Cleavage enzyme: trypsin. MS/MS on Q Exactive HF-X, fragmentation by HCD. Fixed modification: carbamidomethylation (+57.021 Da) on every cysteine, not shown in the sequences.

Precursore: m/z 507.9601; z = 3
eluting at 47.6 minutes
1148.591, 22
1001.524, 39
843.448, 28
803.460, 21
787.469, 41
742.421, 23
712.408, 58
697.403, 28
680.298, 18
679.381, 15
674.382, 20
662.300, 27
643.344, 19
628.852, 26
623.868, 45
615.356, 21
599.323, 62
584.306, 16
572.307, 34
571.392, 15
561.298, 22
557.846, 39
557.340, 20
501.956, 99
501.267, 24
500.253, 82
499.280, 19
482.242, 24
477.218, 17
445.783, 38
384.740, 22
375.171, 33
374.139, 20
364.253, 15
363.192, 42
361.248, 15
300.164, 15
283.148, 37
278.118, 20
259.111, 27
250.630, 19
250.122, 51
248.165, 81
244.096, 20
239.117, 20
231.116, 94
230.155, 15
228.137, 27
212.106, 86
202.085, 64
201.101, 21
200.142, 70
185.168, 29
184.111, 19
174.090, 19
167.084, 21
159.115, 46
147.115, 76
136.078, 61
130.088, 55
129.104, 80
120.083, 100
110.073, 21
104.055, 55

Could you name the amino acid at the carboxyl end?
Lysine (K).

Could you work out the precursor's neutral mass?
1520.858 Da, which is the difference m/z − 1.00728 multiplied by 3.

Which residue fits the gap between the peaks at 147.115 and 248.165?
The gap comes to 101.050. The residue that fits is threonine (T), residue mass 101.048.

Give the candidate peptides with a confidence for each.
QFDQLYRPILTK
Probability correct: 0.99

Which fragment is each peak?
120.083 -> imm F; 129.104 -> y1-18; 130.088 -> y1-17; 136.078 -> imm Y; 147.115 -> y1; 230.155 -> y2-18; 248.165 -> y2; 259.111 -> b2-17; 361.248 -> y3; 364.253 -> y6^2; 374.139 -> b3-17; 445.783 -> y7^2; 501.956 -> p-18^3; 557.340 -> y9-18^2; 557.846 -> y9-17^2; 571.392 -> y5; 572.307 -> b9-18^2; 615.356 -> y10-17^2; 623.868 -> y10^2; 628.852 -> b10-18^2; 679.381 -> b11-18^2; 697.403 -> y11^2

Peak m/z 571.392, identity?
At m/z 571.392: y5, corresponding to the last 5 residues (PILTK), charge 1+.

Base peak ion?
At m/z 120.083 the ion is imm F, which denotes the immonium ion of phenylalanine.

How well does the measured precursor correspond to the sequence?
Compared with the calculated m/z (507.9523), the error amounts to +15.3 ppm.

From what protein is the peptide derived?
MarR family transcriptional regulator (BTBSAS_110052, A0A1D2KYV2, Brochothrix thermosphacta), residues 17 to 28.